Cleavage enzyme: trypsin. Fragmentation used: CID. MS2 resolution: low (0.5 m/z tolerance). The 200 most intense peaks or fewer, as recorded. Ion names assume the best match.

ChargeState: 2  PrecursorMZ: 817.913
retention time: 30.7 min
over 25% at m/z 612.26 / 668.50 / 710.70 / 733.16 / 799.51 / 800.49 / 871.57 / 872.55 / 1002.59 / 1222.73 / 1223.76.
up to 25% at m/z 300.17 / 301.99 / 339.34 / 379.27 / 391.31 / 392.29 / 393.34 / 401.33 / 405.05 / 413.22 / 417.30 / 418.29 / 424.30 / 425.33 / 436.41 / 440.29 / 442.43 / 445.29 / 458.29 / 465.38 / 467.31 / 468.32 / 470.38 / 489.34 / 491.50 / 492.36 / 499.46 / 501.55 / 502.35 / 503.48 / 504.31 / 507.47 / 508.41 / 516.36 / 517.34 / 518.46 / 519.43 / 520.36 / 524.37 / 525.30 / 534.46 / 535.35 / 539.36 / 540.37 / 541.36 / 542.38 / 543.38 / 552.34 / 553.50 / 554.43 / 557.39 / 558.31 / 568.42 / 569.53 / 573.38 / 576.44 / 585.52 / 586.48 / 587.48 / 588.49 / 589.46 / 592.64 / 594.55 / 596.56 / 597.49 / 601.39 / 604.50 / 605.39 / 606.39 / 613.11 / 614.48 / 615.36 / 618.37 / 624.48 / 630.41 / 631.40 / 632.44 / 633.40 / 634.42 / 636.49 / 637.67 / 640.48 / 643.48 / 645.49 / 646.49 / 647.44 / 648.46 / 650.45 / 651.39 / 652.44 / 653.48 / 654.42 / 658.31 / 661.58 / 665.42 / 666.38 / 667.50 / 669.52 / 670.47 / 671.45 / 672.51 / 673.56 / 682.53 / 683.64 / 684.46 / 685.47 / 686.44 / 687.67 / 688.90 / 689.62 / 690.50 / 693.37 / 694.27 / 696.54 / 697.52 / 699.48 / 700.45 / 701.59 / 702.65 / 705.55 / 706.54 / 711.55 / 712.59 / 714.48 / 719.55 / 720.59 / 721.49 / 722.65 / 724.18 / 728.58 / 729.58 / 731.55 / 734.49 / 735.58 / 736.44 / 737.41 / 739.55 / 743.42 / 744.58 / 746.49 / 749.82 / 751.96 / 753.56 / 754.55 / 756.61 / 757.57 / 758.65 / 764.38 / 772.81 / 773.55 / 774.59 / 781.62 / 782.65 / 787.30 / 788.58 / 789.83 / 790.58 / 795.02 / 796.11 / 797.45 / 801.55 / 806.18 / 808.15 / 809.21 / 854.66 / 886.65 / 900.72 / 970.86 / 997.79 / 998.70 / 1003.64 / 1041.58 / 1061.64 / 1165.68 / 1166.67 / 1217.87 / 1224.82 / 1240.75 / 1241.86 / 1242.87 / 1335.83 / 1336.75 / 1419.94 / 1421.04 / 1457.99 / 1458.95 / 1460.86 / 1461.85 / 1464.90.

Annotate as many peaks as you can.
- 418.29: y3 +KDR
- 517.34: y4 +V
- 646.49: y5 +E
- 774.59: y6 +Q
- 871.57: y7 +P
- 1002.59: y8 +M
- 1165.68: y9 +Y
- 1222.73: y10 +G
- 612.26: y10^2+
- 668.50: y11^2+ +L
- 733.16: y12^2+ +E
- 300.17: b3 +AVE
- 470.38: b5 +LG
- 633.40: b6 +Y
- 764.38: b7 +M
- 1460.86: b13
- 724.18: y12-H2O^2+
- 615.36: b6-H2O
- 746.49: b7-H2O
- 605.39: a6
- 518.46: y4 iso1
- 634.42: b6 iso1
- 872.55: y7 iso1
- 1003.64: y8 iso1
- 1166.67: y9 iso1
- 1223.76: y10 iso1
- 1461.85: b13 iso1

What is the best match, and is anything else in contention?
AVELGYMPQEVKDR 99%